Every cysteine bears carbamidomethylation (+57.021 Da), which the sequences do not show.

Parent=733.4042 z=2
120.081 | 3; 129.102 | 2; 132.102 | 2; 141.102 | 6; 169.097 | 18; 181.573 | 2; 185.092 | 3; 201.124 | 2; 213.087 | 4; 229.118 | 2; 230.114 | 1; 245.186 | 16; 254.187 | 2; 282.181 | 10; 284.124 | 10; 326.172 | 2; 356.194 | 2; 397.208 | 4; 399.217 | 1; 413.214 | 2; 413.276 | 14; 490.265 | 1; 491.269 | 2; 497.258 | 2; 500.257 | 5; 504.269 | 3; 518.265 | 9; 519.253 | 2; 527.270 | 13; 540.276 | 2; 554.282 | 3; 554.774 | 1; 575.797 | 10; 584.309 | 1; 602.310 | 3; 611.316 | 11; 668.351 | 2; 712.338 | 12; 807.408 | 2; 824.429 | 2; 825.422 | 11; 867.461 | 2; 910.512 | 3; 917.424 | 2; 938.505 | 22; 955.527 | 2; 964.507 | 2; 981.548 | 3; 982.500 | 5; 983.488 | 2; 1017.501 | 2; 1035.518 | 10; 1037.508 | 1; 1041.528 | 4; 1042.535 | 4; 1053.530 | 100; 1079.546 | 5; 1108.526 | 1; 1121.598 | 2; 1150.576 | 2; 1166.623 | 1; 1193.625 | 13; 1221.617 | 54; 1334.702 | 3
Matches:
1) GATNRPDIIDPAIL (confidence 50%)
2) AGTNRPDILDPALL (confidence 35%)
More than one peptide fits the precursor and some of the fragments.
Measured neutral mass: 1464.794 Da
Annotation for the first candidate: y1 132.102, int(PA-CO) 141.102, int(PA) 169.097, int(PD-CO) 185.092, int(DI-CO) 201.124, int(PD) 213.087, int(DI) 229.118, b3 230.114, y2 245.186, int(PAI) 282.181, int(DPA) 284.124, int(PDI) 326.172, int(IDPA) 397.208, b8^2 413.214, y4 413.276, b5 500.257, b10-H2O^2 518.265, b10^2 527.270, int(PDIID) 554.282, b11^2 575.797, b12-H2O^2 602.310, b12^2 611.316, b7 712.338, b8-H2O 807.408, b8 825.422, a9 910.512, b9 938.505, b10-H2O 1035.518, b10 1053.530, b11 1150.576, a12 1193.625, b12 1221.617, b13 1334.702

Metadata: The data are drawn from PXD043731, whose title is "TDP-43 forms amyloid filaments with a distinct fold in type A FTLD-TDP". The analysed material came from Homo sapiens. enzyme=chymotrypsin. Instrument = Orbitrap Eclipse; fragmentation = HCD.